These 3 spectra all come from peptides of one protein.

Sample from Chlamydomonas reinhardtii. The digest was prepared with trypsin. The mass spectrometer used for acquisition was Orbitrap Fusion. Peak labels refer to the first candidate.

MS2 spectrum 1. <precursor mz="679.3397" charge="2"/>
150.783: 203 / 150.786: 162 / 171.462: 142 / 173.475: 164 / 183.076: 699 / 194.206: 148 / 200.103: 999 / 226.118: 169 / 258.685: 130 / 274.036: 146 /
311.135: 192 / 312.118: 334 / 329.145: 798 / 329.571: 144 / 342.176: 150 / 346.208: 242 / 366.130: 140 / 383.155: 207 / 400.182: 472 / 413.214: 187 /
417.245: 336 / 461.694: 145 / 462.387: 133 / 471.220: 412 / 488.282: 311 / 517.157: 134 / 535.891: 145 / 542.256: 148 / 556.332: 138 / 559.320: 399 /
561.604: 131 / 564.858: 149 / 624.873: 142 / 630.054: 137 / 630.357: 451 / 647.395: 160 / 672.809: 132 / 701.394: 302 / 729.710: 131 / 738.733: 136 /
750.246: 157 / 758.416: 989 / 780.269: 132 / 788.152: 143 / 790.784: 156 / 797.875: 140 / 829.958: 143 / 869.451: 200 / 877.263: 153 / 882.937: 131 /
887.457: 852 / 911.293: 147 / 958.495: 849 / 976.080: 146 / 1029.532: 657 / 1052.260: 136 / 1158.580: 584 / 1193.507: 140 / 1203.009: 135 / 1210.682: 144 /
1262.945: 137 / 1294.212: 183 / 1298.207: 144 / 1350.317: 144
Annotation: 346.208 y3+; 417.245 y4+; 488.282 y5+; 559.320 y6+; 630.357 y7+; 701.394 y8+; 758.416 y9+; 887.457 y10+; 958.495 y11+; 1029.532 y12+; 1158.580 y13+; 200.103 b2+; 329.145 b3+; 400.182 b4+; 471.220 b5+; 869.451 y10-H2O+; 183.076 b2-NH3+; 311.135 b3-H2O+; 312.118 b3-NH3+; 383.155 b4-NH3+; 342.176 internal AAAQ
Sequence: AQEAAEGAAAAAQAK, probability 99%

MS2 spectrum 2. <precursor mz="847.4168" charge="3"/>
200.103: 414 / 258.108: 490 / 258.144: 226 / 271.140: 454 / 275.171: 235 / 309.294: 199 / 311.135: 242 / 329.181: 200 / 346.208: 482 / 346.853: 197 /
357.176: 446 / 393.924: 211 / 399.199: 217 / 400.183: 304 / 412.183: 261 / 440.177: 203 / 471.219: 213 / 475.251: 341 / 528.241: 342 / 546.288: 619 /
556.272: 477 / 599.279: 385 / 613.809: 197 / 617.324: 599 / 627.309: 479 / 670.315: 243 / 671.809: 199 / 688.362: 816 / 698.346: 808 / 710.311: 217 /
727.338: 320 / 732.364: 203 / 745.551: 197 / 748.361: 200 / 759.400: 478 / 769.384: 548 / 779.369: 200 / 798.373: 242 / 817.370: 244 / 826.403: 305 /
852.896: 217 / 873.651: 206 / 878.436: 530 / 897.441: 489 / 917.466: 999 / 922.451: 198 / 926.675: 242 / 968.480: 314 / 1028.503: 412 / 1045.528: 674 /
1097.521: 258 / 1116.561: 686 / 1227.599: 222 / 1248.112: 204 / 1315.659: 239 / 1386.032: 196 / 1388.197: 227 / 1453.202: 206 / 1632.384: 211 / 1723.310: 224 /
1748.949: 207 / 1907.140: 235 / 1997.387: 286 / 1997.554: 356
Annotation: 275.171 y2+; 346.208 y3+; 475.251 y4+; 546.288 y5+; 617.324 y6+; 688.362 y7+; 759.400 y8+; 917.466 y10+; 1045.528 y11+; 1116.561 y12+; 1315.659 y14+; 1028.503 y23++; 258.108 b3+; 357.176 b4+; 556.272 b6+; 627.309 b7+; 698.346 b8+; 769.384 b9+; 826.403 b10+; 897.441 b11+; 968.480 b12+; 1097.521 b13+; 258.144 y2-NH3+; 329.181 y3-NH3+; 1227.599 y13-NH3+; 613.809 y13-H2O++; 200.103 internal QA; 271.140 internal QAA; 399.199 internal QAQA; 400.183 internal AAEQ
Sequence: AGEVQAAAAGAAEQAQAQASAAAAEAQK, probability 99%

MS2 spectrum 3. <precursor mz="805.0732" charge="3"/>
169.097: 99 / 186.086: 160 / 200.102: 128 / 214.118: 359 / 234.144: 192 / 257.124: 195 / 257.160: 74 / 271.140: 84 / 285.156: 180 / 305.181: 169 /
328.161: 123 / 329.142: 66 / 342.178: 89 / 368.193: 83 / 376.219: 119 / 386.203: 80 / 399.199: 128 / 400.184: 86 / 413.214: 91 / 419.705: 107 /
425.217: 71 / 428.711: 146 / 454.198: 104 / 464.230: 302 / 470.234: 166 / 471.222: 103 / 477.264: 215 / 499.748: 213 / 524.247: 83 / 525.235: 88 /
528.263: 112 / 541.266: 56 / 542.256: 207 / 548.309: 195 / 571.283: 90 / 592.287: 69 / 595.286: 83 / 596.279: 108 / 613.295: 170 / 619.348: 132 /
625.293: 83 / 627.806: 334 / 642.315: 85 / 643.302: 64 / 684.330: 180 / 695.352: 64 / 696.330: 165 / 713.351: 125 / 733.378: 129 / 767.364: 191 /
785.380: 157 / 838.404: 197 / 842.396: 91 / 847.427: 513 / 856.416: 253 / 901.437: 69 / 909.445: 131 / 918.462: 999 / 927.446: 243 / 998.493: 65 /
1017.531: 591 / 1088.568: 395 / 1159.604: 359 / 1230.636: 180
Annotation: 234.144 y2+; 305.181 y3+; 376.219 y4+; 477.264 y5+; 548.309 y6+; 733.378 y8+; 847.427 y9+; 918.462 y10+; 1017.531 y11+; 1088.568 y12+; 1159.604 y13+; 1230.636 y14+; 214.118 b3+; 285.156 b4+; 413.214 b5+; 542.256 b6+; 613.295 b7+; 684.330 b8+; 785.380 b9+; 856.416 b10+; 927.446 b11+; 998.493 b12+; 901.437 y10-NH3+; 524.247 b6-H2O+; 525.235 b6-NH3+; 595.286 b7-H2O+; 767.364 b9-H2O+; 838.404 b10-H2O+; 909.445 b11-H2O+; 257.160 a4+; 186.086 internal GQ; 200.102 internal AQ; 257.124 internal AGQ; 271.140 internal AAQ; 328.161 internal AAGQ; 329.142 internal AQE; 342.178 internal AAAQ; 399.199 internal VANN; 400.184 internal AAQE
Sequence: AAAAQEAATAAAGQAAAVANNAATAASK, probability 99%

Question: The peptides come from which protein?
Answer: ADP-ribosylglycohydrolase (CHLRE_11g477950v5, A0A2K3D8I0).

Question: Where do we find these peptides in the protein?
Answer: AAAAQEAATAAAGQAAAVANNAATAASK (410-437), AQEAAEGAAAAAQAK (554-568), AGEVQAAAAGAAEQAQAQASAAAAEAQK (616-643).

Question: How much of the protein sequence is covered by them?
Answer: 7% of the sequence (71 out of 1011 residues).